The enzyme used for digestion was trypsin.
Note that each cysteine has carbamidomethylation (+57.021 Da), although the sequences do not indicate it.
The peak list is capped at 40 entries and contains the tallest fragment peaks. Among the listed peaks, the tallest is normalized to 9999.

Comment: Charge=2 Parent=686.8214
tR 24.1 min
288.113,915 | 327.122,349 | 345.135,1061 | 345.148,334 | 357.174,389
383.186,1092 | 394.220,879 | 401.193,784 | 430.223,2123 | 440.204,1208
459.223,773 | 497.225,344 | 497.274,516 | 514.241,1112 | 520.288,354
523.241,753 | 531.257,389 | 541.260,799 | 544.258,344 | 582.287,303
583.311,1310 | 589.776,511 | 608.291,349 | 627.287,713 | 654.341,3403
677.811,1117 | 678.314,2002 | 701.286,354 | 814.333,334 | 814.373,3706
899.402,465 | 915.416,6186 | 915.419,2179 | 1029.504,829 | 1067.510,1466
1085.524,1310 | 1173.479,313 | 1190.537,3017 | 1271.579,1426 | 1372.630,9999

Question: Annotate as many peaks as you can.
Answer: [(583.311, "y5"), (654.341, "y6 +A"), (814.373, "y7 +C"), (915.419, "y8 +T"), (1085.524, "y10 +GL"), (1271.579, "y12 +GE"), (288.113, "b3 +TGE"), (345.135, "b4 +G"), (1067.510, "y10-H2O"), (627.287, "y12-H2O 2+"), (327.122, "b4-H2O"), (440.204, "b5-H2O"), (541.260, "b6-H2O"), (701.286, "b7-H2O"), (677.811, "precursor-H2O 2+"), (678.314, "precursor-NH3 2+"), (1372.630, "precursor"), (357.174, "internal GEGL")]

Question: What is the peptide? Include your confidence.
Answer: TGEGLTCASTFTK
Chance of being right: 99%
Close rivals: none in contention

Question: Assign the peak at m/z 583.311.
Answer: At m/z 583.311: y5, corresponding to the last 5 residues (STFTK), charge 1+.

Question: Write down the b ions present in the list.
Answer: b3 and b4.